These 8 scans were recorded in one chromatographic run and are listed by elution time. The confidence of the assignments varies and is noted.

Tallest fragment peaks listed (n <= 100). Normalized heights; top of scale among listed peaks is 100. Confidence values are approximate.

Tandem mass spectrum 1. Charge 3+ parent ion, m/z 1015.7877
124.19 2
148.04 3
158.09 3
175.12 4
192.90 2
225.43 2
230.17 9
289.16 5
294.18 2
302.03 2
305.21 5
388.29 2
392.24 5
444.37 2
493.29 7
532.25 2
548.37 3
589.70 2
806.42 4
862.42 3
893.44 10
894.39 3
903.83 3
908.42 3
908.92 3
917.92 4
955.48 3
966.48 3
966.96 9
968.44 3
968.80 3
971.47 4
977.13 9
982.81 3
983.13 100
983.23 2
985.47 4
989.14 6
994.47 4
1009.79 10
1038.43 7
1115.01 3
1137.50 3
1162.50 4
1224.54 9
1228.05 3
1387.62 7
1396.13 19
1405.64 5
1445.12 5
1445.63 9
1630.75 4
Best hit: [TMTpro]-STPESGDS[Phospho]DK[TMTpro]ESVGSSSTSNEGGR (0.95)
Monoisotopic mass: 3044.3705 Da | Explained intensity: 58% | Taxon: Homo sapiens | Neutral mass: 3044.341 Da | Order not fixed by the main ion series: P3-S5, G6-D9, K10-E11, G14-S15, S16-S19, N20-E21
Ions assigned:
| m/z | ion |
|---|---|
| 158.09 | y1-NH3+ |
| 175.12 | y1+ |
| 289.16 | y3+ |
| 305.21 | tag ion |
| 392.24 | b1+ |
| 493.29 | b2+ |
| 532.25 | y5+ |
| 806.42 | b5+ |
| 862.42 | b11-H3PO4++ |
| 893.44 | y15++ |
| 894.39 | y9+ |
| 955.48 | b13-H3PO4++ |
| 983.13 | precursor-H3PO4+++ |
| 985.47 | y17-H3PO4++ |
| 1009.79 | precursor-H2O+++ |
| 1038.43 | y11+ |
| 1115.01 | y20-H3PO4++ |
| 1137.50 | y12+ |
| 1162.50 | b9-H3PO4+ |
| 1224.54 | y13+ |
| 1228.05 | y22-H3PO4++ |

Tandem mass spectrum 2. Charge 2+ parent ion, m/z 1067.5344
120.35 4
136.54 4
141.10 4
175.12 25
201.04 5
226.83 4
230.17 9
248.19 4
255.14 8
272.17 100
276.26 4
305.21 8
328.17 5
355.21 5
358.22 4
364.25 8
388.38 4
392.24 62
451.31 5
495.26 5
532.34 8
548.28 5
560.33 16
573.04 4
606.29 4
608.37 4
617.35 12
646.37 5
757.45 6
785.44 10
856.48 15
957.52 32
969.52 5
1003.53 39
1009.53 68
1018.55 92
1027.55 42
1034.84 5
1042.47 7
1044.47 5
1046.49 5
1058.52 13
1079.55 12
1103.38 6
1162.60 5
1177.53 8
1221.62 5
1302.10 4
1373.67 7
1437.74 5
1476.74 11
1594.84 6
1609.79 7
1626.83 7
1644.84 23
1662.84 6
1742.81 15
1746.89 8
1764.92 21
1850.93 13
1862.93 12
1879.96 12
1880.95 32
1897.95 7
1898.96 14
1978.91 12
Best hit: [TMTpro]-SPAGPAATPAQAQAAST[Phospho]PR (0.98)
Monoisotopic mass: 2133.0540 Da | Explained intensity: 55% | Taxon: Homo sapiens | Neutral mass: 2133.054 Da | Order not fixed by the main ion series: P2-A3, P5-A6, P9-A15, S16-T17
Ions assigned:
| m/z | ion |
|---|---|
| 175.12 | y1+ |
| 255.14 | y2-NH3+ |
| 272.17 | y2+ |
| 305.21 | tag ion |
| 355.21 | y3-H3PO4+ |
| 364.25 | a1+ |
| 392.24 | b1+ |
| 532.34 | a3+ |
| 560.33 | b3+ |
| 617.35 | b4+ |
| 757.45 | a6+ |
| 785.44 | b6+ |
| 856.48 | b7+ |
| 957.52 | b8+ |
| 1018.55 | precursor-H3PO4++ |
| 1058.52 | precursor-H2O++ |
| 1079.55 | y11-H3PO4+ |
| 1177.53 | y11+ |
| 1476.74 | y16-H3PO4+ |
| 1594.84 | b15+ |
| 1644.84 | y18-H3PO4+ |
| 1742.81 | y18+ |
| 1764.92 | b17-H3PO4+ |

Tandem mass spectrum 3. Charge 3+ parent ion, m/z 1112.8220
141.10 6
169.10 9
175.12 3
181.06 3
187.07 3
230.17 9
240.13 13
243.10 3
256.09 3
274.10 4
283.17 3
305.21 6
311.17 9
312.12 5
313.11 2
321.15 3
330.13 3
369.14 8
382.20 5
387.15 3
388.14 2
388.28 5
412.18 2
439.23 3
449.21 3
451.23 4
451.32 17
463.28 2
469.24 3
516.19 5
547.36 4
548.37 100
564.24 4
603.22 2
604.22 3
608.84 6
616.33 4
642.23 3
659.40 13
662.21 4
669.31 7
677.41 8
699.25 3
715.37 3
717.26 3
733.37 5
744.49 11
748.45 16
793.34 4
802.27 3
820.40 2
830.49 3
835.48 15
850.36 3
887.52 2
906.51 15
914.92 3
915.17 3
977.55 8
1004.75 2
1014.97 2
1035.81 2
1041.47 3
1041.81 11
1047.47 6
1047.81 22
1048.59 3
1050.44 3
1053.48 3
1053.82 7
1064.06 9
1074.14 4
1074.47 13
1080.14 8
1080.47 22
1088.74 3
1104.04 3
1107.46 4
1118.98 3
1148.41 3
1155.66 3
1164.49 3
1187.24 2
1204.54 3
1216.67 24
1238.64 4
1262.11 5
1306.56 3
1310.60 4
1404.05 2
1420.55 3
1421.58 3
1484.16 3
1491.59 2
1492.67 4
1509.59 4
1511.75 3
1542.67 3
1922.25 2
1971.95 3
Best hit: [Acetyl]-AESGESGGPPGSQDS[Phospho]AAGAEGAGAPAAAASAEPK[TMTpro] (0.55); [Acetyl]-AESGESGGPPGS[Phospho]QDSAAGAEGAGAPAAAASAEPK[TMTpro] (0.45)
Same sequence; the site is what is uncertain.
Taxon: Homo sapiens | Neutral mass: 3335.444 Da
Ions assigned for the leading candidate:
| m/z | ion |
|---|---|
| 141.10 | internal-AP-CO |
| 169.10 | internal-AP |
| 187.07 | internal-GE |
| 240.13 | internal-APA |
| 243.10 | b2+ |
| 256.09 | internal-ESG-H2O |
| 274.10 | internal-ESG |
| 305.21 | tag ion |
| 311.17 | internal-APAA |
| 312.12 | b3-H2O+ |
| 330.13 | b3+ |
| 369.14 | b4-H2O+ |
| 382.20 | internal-PAAAA |
| 387.15 | b4+ |
| 388.14 | internal-GSQD |
| 451.32 | y1+ |
| 469.24 | internal-PAAAAS |
| 516.19 | b5+ |
| 548.37 | y2+ |
| 603.22 | b6+ |
| 608.84 | y10++ |
| 642.23 | b7-H2O+ |
| 659.40 | y3-H2O+ |
| 677.41 | y3+ |
| 699.25 | b8-H2O+ |
| 717.26 | b8+ |
| 748.45 | y4+ |
| 835.48 | y5+ |
| 906.51 | y6+ |
| 977.55 | y7+ |
| 1048.59 | y8+ |
| 1204.54 | y24-H2O++ |
| 1216.67 | y10+ |
| 1310.60 | y26++ |
| 1509.59 | b17-H3PO4+ |

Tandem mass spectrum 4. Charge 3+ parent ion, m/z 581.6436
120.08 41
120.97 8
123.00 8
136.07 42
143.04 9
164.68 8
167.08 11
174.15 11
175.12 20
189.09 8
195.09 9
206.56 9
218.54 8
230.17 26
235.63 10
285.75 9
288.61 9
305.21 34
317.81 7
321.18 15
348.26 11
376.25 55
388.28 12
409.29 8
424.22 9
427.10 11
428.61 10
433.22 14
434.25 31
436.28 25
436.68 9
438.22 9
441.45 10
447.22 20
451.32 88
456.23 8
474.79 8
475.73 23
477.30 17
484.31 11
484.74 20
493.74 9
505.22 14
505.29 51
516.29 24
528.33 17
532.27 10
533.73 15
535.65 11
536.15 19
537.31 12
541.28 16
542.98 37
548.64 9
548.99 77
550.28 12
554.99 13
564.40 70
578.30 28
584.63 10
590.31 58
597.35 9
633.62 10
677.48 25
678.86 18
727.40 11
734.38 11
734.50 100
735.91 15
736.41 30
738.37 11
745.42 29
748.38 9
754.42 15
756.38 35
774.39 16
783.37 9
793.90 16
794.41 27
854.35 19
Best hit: [TMTpro]-ESS[Phospho]PSHGLLK[TMTpro] (0.70); [TMTpro]-ES[Phospho]SPSHGLLK[TMTpro] (0.25)
Same sequence; the site is what is uncertain.
Neutral mass: 1741.909 Da
Ions assigned for the leading candidate:
| m/z | ion |
|---|---|
| 305.21 | tag ion |
| 434.25 | b1+ |
| 436.28 | y5++ |
| 451.32 | y1+ |
| 456.23 | b6-H3PO4++ |
| 484.74 | b7-H3PO4++ |
| 505.22 | b6++ |
| 528.33 | y7++ |
| 533.73 | b7++ |
| 541.28 | b8-H3PO4++ |
| 548.99 | precursor-H3PO4+++ |
| 564.40 | y2+ |
| 590.31 | b3-H3PO4+ |
| 677.48 | y3+ |
| 734.50 | y4+ |
| 774.39 | b5-H3PO4+ |
| 854.35 | b5-H2O+ |

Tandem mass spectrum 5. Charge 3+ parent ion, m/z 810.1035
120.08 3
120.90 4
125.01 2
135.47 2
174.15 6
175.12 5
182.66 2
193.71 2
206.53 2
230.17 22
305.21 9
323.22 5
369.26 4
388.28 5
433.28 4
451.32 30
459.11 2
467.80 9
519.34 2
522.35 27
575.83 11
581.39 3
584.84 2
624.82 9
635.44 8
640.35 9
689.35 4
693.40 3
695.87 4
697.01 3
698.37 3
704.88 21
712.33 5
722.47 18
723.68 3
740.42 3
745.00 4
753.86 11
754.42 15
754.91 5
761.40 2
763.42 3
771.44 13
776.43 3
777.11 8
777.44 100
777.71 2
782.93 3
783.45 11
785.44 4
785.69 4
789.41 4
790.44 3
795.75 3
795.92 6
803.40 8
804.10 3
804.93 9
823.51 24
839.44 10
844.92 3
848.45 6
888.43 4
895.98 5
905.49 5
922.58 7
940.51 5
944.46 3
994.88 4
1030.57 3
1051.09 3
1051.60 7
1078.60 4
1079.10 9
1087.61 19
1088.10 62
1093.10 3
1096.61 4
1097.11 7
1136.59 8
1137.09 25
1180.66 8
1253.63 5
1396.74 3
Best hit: [TMTpro]-K[TMTpro]QS[Phospho]TDEEVTSLAK[TMTpro] (0.98)
Monoisotopic mass: 2427.3080 Da | Explained intensity: 52% | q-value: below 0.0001 | Neutral mass: 2427.289 Da | Order not fixed by the main ion series: T4-D5
Ions assigned:
| m/z | ion |
|---|---|
| 305.21 | tag ion |
| 369.26 | b1++ |
| 433.28 | b2++ |
| 451.32 | y1+ |
| 467.80 | b3-H3PO4++ |
| 522.35 | y2+ |
| 575.83 | b5-H3PO4++ |
| 624.82 | b5++ |
| 635.44 | y3+ |
| 640.35 | b6-H3PO4++ |
| 689.35 | b6++ |
| 704.88 | b7-H3PO4++ |
| 722.47 | y4+ |
| 753.86 | b7++ |
| 754.42 | b8-H3PO4++ |
| 777.44 | precursor-H3PO4+++ |
| 803.40 | b8++ |
| 804.10 | precursor-H2O+++ |
| 804.93 | b9-H3PO4++ |
| 823.51 | y5+ |
| 844.92 | b9-H2O++ |
| 848.45 | b10-H3PO4++ |
| 888.43 | b10-H2O++ |
| 922.58 | y6+ |
| 940.51 | b12-H3PO4++ |
| 1051.60 | y7+ |
| 1180.66 | y8+ |
| 1396.74 | y10+ |

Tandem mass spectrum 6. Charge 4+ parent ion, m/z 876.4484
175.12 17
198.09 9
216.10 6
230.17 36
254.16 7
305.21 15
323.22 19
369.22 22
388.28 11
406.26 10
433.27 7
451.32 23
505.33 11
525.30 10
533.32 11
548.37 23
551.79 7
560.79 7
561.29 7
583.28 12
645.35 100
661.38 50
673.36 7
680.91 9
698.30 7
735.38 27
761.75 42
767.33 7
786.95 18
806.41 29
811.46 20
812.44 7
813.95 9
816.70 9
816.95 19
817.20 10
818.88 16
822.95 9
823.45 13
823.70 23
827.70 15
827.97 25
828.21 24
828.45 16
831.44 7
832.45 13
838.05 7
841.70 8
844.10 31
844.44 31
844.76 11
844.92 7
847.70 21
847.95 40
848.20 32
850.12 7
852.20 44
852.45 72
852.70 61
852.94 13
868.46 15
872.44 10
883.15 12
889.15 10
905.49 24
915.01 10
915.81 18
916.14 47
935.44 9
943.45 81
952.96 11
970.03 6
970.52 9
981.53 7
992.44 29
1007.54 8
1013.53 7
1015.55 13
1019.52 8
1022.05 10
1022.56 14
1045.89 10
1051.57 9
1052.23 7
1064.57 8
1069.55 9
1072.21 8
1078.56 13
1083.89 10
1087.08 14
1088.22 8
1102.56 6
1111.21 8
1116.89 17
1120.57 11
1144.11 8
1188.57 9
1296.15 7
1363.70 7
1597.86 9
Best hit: [TMTpro]-LDSDAVNTIESQSVS[Phospho]PDHNK[TMTpro]EPK[TMTpro] (0.55); [TMTpro]-LDSDAVNTIESQS[Phospho]VSPDHNK[TMTpro]EPK[TMTpro] (0.20); [TMTpro]-LDSDAVNTIES[Phospho]QSVSPDHNK[TMTpro]EPK[TMTpro] (0.15)
Same sequence; the site is what is uncertain.
Taxon: Homo sapiens | Neutral mass: 3501.764 Da
Ions assigned for the leading candidate:
| m/z | ion |
|---|---|
| 305.21 | tag ion |
| 451.32 | y1+ |
| 505.33 | a2+ |
| 533.32 | b2+ |
| 548.37 | y2+ |
| 680.91 | y6++ |
| 735.38 | b4+ |
| 786.95 | y8++ |
| 806.41 | b5+ |
| 905.49 | b6+ |
| 1019.52 | b7+ |
| 1022.05 | y13-H3PO4++ |
| 1022.56 | y13-H3PO4++ 13C |
| 1102.56 | b8-H2O+ |
| 1120.57 | b8+ |

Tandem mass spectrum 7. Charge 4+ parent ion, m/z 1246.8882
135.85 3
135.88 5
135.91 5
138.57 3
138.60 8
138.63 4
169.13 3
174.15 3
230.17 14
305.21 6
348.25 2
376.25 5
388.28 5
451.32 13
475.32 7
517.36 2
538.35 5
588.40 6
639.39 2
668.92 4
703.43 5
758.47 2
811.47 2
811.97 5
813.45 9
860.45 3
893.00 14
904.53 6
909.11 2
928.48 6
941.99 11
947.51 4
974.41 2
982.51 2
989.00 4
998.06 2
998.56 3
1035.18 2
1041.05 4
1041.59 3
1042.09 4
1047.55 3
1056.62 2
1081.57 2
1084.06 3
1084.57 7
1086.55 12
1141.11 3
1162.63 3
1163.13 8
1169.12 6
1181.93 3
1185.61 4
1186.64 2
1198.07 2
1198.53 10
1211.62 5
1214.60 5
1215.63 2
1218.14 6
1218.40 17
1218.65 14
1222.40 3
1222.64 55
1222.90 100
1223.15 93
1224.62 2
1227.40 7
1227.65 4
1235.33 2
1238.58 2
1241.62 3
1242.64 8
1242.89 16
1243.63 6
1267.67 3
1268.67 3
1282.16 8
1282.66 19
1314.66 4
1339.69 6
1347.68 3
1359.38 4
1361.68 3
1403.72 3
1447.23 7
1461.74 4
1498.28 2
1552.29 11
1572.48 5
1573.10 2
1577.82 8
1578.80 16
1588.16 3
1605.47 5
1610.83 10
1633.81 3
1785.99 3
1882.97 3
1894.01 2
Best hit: [TMTpro]-AVLTSQK[TMTpro]S[Phospho]SEYPISQNPEGLSADK[TMTpro]FEVSADSSTSK[TMTpro] (0.80); [TMTpro]-AVLTSQK[TMTpro]SS[Phospho]EYPISQNPEGLSADK[TMTpro]FEVSADSSTSK[TMTpro] (0.10)
Same sequence; the site is what is uncertain.
Taxon: Homo sapiens | Neutral mass: 4983.524 Da
Ions assigned for the leading candidate:
| m/z | ion |
|---|---|
| 305.21 | tag ion |
| 348.25 | a1+ |
| 376.25 | b1+ |
| 451.32 | y1+ |
| 475.32 | b2+ |
| 538.35 | y2+ |
| 588.40 | b3+ |
| 639.39 | y3+ |
| 668.92 | b7++ |
| 703.43 | b8-H3PO4++ |
| 758.47 | b5-H2O+ |
| 811.47 | b10-H3PO4++ |
| 813.45 | y5+ |
| 860.45 | b10++ |
| 893.00 | b11-H3PO4++ |
| 904.53 | b6+ |
| 928.48 | y6+ |
| 941.99 | b11++ |
| 947.51 | y12++ |
| 998.06 | b13-H3PO4++ |
| 998.56 | b13-H3PO4++ 13C |
| 1041.59 | b14-H3PO4++ |
| 1042.09 | b14-H3PO4++ 13C |
| 1081.57 | b14-H2O++ |
| 1084.06 | y15++ |
| 1084.57 | y15++ 13C |
| 1086.55 | y8+ |
| 1162.63 | b16-H3PO4++ |
| 1163.13 | b16-H3PO4++ 13C |
| 1169.12 | y17++ |
| 1185.61 | y9+ |
| 1211.62 | b16++ |
| 1222.40 | precursor-H3PO4++++ |
| 1224.62 | y18-H2O++ |
| 1242.64 | precursor-NH3++++ |
| 1242.89 | precursor-NH3++++ 13C |
| 1282.16 | y19++ |
| 1282.66 | y19++ 13C |
| 1314.66 | y10+ |
| 1461.74 | y11+ |
| 1882.97 | b11+ |
| 1894.01 | y12+ |

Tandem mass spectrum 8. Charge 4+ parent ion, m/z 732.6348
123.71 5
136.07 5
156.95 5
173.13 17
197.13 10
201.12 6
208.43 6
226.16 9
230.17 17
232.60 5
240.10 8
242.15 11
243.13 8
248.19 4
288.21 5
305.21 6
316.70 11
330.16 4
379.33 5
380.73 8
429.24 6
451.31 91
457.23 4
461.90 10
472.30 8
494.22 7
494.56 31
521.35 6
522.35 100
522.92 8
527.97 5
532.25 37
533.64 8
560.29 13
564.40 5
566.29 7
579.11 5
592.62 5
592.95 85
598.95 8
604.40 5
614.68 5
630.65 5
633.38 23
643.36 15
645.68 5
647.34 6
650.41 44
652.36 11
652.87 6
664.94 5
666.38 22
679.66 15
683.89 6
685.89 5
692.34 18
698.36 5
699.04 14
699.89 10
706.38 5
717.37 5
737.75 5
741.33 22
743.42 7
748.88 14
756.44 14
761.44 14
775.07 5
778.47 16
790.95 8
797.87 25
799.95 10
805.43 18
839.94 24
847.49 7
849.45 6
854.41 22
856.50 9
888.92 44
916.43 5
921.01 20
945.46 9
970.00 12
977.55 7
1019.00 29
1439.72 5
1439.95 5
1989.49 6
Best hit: [TMTpro]-K[TMTpro]HS[Phospho]S[Phospho]TGDLLSLELQQAK[TMTpro] (0.40); [TMTpro]-K[TMTpro]HS[Phospho]S[Phospho]TGDLLSIELQQAK[TMTpro] (0.40); [TMTpro]-K[TMTpro]HS[Phospho]ST[Phospho]GDLLSLELQQAK[TMTpro] (0.20)
Neutral mass: 2926.510 Da
Ions assigned for the leading candidate:
| m/z | ion |
|---|---|
| 173.13 | internal-LS-CO |
| 201.12 | internal-LS |
| 226.16 | y1++ |
| 242.15 | internal-LQ |
| 243.13 | internal-LE |
| 305.21 | tag ion |
| 330.16 | internal-SLE |
| 451.31 | y1+ |
| 472.30 | b3-H3PO4++ |
| 494.56 | b7+++ |
| 522.35 | y2+ |
| 532.25 | b8+++ |
| 598.95 | b10+++ |
| 633.38 | y3-NH3+ |
| 650.41 | y3+ |
| 679.66 | b12+++ |
| 692.34 | b7-H3PO4++ |
| 741.33 | b7++ |
| 748.88 | b8-H3PO4++ |
| 761.44 | y4-NH3+ |
| 778.47 | y4+ |
| 797.87 | b8++ |
| 805.43 | b9-H3PO4++ |
| 854.41 | b9++ |
| 888.92 | b10-H2O++ |
| 945.46 | b11-H2O++ |
| 970.00 | b12-H3PO4++ |
| 1019.00 | b12++ |

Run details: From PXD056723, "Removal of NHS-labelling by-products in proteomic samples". The study's record names Homo sapiens and Bos taurus. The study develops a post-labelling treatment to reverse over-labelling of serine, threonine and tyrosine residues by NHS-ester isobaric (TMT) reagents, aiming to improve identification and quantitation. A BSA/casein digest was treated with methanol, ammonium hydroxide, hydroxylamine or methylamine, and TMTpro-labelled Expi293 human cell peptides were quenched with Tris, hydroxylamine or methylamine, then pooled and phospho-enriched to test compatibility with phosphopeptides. Recorded for this sample: strain: Expi293; material: cell line tryptic peptides; treatment: pooled quench conditions; extract: phosphopeptide enriched (Zr IMAC); pooled channels: Tris, hydroxylamine, methylamine quench. The proteins had been digested by trypsin. Tandem mass spectra were obtained on Orbitrap Ascend by means of HCD fragmentation.